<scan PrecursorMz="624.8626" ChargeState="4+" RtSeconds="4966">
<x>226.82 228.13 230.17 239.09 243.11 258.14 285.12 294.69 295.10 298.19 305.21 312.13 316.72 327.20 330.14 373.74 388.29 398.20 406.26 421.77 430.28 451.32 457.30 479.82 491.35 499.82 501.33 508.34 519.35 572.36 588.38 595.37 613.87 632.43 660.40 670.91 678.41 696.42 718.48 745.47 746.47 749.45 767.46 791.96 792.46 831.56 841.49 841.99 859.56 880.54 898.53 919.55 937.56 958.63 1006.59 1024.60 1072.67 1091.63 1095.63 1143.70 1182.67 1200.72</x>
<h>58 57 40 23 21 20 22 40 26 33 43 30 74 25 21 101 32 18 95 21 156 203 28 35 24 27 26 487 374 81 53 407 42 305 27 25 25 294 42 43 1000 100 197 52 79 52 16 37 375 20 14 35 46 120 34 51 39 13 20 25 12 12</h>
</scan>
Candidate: [TMTpro]-TILNLVNAGNSASGLATSGK[TMTpro] - high, 99%
Mods: a TMTpro tag on the N-terminus and a TMTpro tag on K20; Calculated monoisotopic mass: 2495.4204 Da; Precursor error: +0.3 ppm; Stretches of unproven order: none
Ion assignments: 228.13 is LN internal; 243.11 is NAG internal; 258.14 is SGL internal; 298.19 is y3++; 305.21 is whole tag; 327.20 is NLV internal; 330.14 is AGNS internal; 406.26 is b1+; 451.32 is y1+; 491.35 is a2+; 501.33 is b2-H2O+; 508.34 is y2+; 519.35 is b2+; 595.37 is y3+; 632.43 is b3+; 678.41 is y4-H2O+; 696.42 is y4+; 718.48 is a4+; 746.47 is b4+; 749.45 is y5-H2O+; 767.46 is y5+; 831.56 is a5+; 859.56 is b5+; 880.54 is y6+; 919.55 is y7-H2O+; 937.56 is y7+; 958.63 is b6+; 1006.59 is y8-H2O+; 1024.60 is y8+; 1072.67 is b7+; 1095.63 is y9+; 1143.70 is b8+; 1182.67 is y10+; 1200.72 is b9+

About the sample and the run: Digest: trypsin. Spectra were acquired on Orbitrap Fusion Lumos.